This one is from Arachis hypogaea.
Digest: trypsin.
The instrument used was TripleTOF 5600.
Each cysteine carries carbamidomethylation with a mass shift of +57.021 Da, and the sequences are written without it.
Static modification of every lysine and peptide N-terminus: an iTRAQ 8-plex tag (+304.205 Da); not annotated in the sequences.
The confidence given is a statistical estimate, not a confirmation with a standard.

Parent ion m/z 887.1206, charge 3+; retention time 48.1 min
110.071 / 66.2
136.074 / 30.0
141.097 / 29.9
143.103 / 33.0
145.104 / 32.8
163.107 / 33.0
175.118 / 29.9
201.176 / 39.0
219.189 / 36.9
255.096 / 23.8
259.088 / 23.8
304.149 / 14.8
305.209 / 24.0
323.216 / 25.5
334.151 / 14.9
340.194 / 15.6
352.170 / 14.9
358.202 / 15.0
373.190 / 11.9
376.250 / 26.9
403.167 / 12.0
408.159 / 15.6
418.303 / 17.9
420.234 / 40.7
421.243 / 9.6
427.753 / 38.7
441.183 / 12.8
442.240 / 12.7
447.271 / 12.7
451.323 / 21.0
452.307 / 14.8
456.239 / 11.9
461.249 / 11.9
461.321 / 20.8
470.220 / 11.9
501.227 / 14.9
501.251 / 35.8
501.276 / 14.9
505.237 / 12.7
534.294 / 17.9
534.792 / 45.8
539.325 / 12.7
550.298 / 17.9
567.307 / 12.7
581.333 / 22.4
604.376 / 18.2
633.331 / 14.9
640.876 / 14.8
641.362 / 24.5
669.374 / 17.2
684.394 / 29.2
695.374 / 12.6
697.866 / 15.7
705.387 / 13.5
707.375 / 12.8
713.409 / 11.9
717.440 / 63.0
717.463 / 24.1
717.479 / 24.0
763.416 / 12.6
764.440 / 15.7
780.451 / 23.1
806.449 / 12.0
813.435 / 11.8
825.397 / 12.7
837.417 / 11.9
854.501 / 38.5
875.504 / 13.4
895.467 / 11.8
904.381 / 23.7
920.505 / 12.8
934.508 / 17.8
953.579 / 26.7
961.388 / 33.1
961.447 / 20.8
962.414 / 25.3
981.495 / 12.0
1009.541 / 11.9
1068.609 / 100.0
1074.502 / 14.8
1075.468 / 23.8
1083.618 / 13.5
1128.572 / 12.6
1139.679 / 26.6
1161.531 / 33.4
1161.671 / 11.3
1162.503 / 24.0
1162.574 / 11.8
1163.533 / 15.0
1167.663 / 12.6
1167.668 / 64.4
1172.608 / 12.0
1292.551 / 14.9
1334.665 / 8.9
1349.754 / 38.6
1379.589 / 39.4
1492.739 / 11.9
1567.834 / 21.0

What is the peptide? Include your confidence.
* AILDHVDVLSMSLGGGSSDYYR, probability 99%

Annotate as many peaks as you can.
175.118,y1+
501.251,y3+
904.381,y8+
961.388,y9+
1074.502,y10+
1161.531,y11+
1292.551,y12+
1379.589,y13+
376.250,b1+
717.440,b4+
854.501,b5+
427.753,b5++
953.579,b6+
1068.609,b7+
1167.668,b8+
640.876,b9++
684.394,b10++
1349.754,b10-H2O+
1567.834,b12-H2O+
1139.679,a8+
110.071,immonium H
136.074,immonium Y

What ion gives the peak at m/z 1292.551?
The m/z 1292.551 peak is y12+, meaning the last 12 residues (MSLGGGSSDYYR), charge 1+.

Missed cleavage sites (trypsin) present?
No missed cleavages.

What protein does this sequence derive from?
Subtilisin-like protease SBT1.7 (Ahy_A01g003473, A0A445ETI5), residues 269 to 290.